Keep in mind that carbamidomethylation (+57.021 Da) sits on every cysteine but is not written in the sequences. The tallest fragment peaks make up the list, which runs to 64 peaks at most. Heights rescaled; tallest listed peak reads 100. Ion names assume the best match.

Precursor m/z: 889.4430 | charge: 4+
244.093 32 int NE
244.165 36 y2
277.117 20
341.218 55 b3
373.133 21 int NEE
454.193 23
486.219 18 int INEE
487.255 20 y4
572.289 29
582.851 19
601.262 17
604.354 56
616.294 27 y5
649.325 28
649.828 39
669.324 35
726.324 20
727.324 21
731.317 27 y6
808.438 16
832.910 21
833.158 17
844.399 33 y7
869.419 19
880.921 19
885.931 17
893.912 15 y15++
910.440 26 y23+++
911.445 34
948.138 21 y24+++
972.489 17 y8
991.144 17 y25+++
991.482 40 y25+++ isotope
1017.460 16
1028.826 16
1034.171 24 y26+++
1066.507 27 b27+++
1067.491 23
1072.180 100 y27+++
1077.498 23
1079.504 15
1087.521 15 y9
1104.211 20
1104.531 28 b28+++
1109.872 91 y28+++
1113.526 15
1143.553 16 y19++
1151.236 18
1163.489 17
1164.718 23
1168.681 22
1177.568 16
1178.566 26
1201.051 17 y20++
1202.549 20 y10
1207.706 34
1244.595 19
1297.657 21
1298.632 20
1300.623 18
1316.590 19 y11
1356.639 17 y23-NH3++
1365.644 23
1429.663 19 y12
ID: NLINEELSLKDELEKNENLNDDKLDEENPK
Match confidence: very strong
Chemical formula: C149H244N40O60
Precursor mass error: +4.4 ppm
Intensity explained: 49%
Protein: AT-rich interactive domain-containing protein 4A (ARID4A, P29374)
Location: 709-738
Observed mass: 3553.743 Da
Order not fixed by the main ion series: N1-L2, S8-K10, E12-K15, N16-N18, P29-K30

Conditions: Biological source: Homo sapiens. Sample conditions: strain: LoVo. Digestion enzyme: trypsin. Fragmentation type: HCD.